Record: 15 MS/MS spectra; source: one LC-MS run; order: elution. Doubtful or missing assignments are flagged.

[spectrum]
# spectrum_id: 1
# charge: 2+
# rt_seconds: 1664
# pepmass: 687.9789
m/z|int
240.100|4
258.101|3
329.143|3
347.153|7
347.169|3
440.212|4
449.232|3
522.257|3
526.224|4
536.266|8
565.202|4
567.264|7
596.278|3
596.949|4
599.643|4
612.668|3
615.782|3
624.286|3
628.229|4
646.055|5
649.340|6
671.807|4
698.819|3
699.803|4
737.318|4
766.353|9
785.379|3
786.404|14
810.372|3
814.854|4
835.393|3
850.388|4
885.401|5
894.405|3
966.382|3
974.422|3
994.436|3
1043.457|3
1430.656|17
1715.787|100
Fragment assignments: none made
Peptide candidates: no reliable match

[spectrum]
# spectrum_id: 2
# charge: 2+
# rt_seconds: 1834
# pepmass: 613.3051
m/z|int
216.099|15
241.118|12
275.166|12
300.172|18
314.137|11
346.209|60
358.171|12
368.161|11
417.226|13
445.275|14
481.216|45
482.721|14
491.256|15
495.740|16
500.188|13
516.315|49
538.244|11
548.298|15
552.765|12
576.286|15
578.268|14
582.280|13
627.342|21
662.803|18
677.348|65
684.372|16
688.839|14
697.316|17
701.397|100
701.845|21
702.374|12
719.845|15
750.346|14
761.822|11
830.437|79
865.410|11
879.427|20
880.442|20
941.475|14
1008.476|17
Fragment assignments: 576.29 y4; 677.35 y5; 1008.48 y8-NH3
Peptide candidates:
1) ISHNPTQC[Carbamidomethyl]LR, less likely

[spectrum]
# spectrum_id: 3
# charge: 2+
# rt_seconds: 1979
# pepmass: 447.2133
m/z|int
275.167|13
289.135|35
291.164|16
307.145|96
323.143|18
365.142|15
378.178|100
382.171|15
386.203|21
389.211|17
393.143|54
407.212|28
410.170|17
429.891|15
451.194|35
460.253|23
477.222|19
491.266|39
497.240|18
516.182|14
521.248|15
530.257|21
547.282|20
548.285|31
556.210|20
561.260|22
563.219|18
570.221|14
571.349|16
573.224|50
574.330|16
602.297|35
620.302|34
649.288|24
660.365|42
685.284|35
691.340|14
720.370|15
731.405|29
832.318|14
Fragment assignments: none made
Peptide candidates: unidentified

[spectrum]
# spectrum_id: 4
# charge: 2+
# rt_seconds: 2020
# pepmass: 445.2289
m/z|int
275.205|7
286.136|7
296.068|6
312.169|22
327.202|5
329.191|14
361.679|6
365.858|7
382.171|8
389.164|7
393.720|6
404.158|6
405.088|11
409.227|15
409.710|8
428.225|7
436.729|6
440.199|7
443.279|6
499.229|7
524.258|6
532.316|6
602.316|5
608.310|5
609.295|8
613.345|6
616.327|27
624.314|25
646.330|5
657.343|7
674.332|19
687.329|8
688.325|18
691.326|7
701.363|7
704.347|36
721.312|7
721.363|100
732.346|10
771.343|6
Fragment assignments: 409.23 y3; 409.71 y7++; 624.31 y5; 704.35 y6-NH3; 721.36 y6
Peptide candidates:
1) APPNTSFR, more likely than not

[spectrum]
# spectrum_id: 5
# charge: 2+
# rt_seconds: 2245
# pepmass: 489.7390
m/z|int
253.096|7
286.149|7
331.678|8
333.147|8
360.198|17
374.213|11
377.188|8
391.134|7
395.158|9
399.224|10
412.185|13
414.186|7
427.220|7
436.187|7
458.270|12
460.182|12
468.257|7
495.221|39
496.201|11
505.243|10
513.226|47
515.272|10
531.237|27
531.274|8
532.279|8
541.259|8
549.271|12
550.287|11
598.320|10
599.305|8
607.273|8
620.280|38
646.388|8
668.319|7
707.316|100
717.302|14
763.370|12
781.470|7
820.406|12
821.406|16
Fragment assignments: 360.20 y3; 620.28 y5; 707.32 y6; 820.41 y7
Peptide candidates:
1) GTLSEMANR, more likely than not

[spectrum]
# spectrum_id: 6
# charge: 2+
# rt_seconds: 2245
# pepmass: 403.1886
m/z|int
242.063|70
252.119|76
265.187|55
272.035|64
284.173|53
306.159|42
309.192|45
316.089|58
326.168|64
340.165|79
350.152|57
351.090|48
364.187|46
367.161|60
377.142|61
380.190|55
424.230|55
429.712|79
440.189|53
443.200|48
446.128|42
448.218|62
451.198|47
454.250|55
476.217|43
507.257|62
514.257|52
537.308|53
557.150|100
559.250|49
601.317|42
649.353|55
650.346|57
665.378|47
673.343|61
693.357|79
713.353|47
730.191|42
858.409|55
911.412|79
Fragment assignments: none made
Peptide candidates: unassigned

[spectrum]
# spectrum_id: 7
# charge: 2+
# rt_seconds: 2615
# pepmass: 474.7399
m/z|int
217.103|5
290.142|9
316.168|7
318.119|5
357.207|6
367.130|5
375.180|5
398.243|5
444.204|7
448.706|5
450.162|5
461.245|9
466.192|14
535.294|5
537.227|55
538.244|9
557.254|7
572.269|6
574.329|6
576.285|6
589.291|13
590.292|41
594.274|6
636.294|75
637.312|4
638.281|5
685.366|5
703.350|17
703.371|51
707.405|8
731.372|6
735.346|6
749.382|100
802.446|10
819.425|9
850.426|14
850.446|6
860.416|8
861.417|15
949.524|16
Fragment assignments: 318.12 y2-NH3; 466.19 y3; 537.23 y4; 636.29 y5; 749.38 y6; 860.42 y7-NH3
Peptide candidates:
1) AQLVAMC[Carbamidomethyl]R, highly likely

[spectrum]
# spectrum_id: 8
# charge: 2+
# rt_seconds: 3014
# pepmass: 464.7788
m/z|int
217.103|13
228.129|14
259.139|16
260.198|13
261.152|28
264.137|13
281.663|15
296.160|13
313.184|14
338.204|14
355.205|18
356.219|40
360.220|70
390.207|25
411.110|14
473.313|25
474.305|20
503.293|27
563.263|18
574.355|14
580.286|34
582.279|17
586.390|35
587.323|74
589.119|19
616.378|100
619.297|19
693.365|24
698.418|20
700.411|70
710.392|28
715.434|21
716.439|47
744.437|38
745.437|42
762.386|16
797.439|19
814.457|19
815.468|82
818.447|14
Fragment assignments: 261.15 y2; 360.22 y3; 473.31 y4; 586.39 y5; 698.42 y6-NH3; 715.43 y6
Peptide candidates:
1) NVEILVNK, highly likely
Likely interfering peptide: LAQLLNTR/2 at m/z 464.78, with 313.18 b3; 390.21 y3; 503.29 y4; 616.38 y5; 744.44 y6; 815.47 y7

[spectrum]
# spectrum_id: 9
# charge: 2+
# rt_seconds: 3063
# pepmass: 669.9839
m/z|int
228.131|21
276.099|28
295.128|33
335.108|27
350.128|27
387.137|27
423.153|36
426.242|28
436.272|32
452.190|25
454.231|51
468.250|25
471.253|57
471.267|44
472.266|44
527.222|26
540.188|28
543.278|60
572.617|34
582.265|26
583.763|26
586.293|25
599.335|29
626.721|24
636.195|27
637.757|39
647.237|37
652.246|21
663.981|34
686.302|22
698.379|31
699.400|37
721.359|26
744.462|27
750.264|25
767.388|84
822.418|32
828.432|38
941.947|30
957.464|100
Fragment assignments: none made
Peptide candidates: not identified

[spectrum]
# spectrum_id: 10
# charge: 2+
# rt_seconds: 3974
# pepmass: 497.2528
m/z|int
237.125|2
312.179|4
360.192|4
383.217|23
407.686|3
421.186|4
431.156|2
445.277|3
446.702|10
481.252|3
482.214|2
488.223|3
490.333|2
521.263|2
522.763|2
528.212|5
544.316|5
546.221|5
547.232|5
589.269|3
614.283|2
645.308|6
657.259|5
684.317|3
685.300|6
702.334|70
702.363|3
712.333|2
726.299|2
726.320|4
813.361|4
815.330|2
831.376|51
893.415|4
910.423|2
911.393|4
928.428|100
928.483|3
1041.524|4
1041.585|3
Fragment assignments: none made
Peptide candidates: unassigned

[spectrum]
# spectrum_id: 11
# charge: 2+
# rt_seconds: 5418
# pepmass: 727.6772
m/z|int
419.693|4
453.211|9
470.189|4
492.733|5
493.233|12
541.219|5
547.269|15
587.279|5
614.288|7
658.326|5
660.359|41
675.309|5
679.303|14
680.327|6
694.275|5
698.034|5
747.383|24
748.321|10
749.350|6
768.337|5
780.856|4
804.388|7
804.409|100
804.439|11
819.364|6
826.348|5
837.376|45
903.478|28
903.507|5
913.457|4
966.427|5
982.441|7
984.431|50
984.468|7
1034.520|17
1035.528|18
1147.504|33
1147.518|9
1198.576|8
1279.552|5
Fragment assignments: none made
Peptide candidates: unknown

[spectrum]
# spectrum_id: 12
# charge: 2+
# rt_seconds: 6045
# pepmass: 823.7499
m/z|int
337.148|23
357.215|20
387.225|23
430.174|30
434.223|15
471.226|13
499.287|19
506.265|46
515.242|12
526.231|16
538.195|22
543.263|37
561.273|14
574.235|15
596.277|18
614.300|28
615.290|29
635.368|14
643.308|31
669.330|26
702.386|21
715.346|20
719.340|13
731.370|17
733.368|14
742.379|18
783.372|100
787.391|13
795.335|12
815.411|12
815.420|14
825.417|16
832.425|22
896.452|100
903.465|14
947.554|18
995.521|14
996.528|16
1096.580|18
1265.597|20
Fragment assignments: none made
Peptide candidates: no confident match

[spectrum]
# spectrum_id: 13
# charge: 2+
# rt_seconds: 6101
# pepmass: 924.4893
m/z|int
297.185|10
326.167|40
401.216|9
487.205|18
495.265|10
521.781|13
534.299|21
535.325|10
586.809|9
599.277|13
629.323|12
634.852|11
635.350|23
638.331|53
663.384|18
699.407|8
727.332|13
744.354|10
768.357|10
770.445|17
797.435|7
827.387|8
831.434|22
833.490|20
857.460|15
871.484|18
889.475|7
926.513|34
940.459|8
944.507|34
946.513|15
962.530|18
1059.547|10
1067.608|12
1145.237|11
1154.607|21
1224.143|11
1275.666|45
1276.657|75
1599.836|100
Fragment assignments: none made
Peptide candidates: unknown

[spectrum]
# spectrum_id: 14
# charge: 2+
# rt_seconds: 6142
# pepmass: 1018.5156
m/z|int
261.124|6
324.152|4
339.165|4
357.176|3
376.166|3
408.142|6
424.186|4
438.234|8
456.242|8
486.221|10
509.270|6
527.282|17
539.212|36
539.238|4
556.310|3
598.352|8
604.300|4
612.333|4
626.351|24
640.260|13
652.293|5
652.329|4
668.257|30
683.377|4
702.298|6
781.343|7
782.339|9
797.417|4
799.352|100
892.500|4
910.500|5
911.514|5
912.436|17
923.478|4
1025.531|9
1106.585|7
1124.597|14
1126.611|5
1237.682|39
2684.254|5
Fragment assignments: none made
Peptide candidates: no peptide assigned

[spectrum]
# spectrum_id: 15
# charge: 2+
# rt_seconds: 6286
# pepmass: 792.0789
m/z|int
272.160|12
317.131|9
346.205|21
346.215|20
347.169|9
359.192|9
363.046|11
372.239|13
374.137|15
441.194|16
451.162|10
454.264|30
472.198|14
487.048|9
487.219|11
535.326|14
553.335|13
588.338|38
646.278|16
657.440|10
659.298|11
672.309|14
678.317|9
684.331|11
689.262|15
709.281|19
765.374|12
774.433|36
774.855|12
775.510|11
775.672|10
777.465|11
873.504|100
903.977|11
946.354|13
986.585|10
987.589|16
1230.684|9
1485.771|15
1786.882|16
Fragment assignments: none made
Peptide candidates: no peptide assigned

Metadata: The sample analysed here came from Schizosaccharomyces pombe 927. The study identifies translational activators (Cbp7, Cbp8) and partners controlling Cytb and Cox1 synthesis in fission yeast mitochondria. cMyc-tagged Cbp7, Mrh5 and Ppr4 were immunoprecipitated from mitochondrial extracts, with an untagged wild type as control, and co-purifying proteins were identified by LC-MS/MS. Recorded for this sample: material: mitochondria; extract: anti-cMyc immunoprecipitate. Protease: trypsin. These spectra were measured on timsTOF Pro.